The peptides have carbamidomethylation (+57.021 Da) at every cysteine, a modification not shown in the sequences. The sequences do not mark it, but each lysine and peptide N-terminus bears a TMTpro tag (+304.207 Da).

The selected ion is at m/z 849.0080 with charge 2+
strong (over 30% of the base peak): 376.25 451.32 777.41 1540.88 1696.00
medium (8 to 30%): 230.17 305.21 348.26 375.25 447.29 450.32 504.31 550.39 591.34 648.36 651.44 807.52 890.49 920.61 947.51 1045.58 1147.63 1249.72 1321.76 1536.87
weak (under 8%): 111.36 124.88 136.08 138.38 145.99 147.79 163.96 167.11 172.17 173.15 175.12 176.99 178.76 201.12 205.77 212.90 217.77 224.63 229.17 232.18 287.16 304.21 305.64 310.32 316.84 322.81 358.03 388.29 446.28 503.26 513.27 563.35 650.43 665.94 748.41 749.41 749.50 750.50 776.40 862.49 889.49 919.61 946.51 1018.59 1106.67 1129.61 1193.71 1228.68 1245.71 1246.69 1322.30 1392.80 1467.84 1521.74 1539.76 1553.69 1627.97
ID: AAGSGELGVTVK
Confidence: very strong, 99%
Modified residues: only the fixed ones; Molecular formula: C62[13C]14H131N15[15N]4O23; Share of listed intensity explained: 46%; Bond coverage: 11 of 11; Protein's organism: Mus musculus; Observed mass: 1696.001 Da; Stretches of unproven order: none
Assignments: VT internal = 201.12; whole tag = 305.21; a1 = 348.26; b1 = 376.25; b2 = 447.29; y1 = 451.32; b3 = 504.31; y2 = 550.39; a4 = 563.35; b4 = 591.34; b5 = 648.36; y3 = 651.44; a6 = 749.41; y4 = 750.50; b6 = 777.41; y5 = 807.52; a7 = 862.49; b7 = 890.49; y6 = 920.61; b8 = 947.51; y8 = 1106.67; b10-H2O = 1129.61; b10 = 1147.63; y9 = 1193.71; b11-H2O = 1228.68; b11 = 1246.69; y11 = 1321.76

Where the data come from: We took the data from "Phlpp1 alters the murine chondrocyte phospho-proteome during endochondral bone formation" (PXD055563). This sample is of Mus musculus origin. Sample details: material: chondrocytes; extract: total protein (unenriched); fraction: 05. Proteins were digested with trypsin. Recorded on Orbitrap Fusion Lumos.